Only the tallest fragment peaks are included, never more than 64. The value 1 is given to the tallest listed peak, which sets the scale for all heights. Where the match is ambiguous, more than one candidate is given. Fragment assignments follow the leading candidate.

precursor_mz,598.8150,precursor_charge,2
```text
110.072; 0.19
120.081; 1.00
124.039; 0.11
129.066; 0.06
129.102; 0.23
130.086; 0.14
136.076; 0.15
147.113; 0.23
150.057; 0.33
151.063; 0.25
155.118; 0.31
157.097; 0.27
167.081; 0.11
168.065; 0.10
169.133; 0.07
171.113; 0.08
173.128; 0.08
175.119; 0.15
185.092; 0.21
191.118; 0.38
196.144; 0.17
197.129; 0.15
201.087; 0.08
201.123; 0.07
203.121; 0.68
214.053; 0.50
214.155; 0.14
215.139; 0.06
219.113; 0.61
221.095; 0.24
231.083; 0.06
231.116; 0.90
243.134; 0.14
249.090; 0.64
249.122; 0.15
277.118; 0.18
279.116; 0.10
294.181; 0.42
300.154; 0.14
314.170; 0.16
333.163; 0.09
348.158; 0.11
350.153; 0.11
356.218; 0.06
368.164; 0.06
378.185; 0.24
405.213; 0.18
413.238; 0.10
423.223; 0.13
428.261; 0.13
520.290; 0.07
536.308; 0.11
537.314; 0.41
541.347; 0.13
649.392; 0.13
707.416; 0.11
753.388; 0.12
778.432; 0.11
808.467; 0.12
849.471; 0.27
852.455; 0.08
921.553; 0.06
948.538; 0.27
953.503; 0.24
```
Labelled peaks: 120.08 = imm F, 129.10 = y1-H2O, 130.09 = y1-NH3, 147.11 = y1, 185.09 = b2-CH4SO, 221.10 = a2, 231.08 = b2-H2O, 249.09 = b2, 294.18 = y2, 300.15 = VAE internal, 314.17 = AEL internal, 348.16 = b3, 356.22 = ELL internal, 405.21 = y3-H2O, 413.24 = VAEL internal, 423.22 = y3, 536.31 = y4, 649.39 = y5, 778.43 = y6, 849.47 = y7, 948.54 = y8
ID: TM[Oxidation]VAELLEFK
How sure: 99%
PTMs: oxidation on M2; Molecular formula: C54H89N11O17S; Precursor error: -0.3 ppm; Bond coverage: 8 of 9; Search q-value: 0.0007; Order taken from the database: T1-M2

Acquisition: The study's record names Spodoptera frugiperda and Trichoplusia ni. The sample: strain: Sf21; material: cells; extract: tryptic peptides, high pH reversed-phase prefractionated; method: MaxQuant Andromeda peak list, HCD FTMS. Digestion was done with trypsin. Charge deconvolution was applied to those fragments whose charge was readable.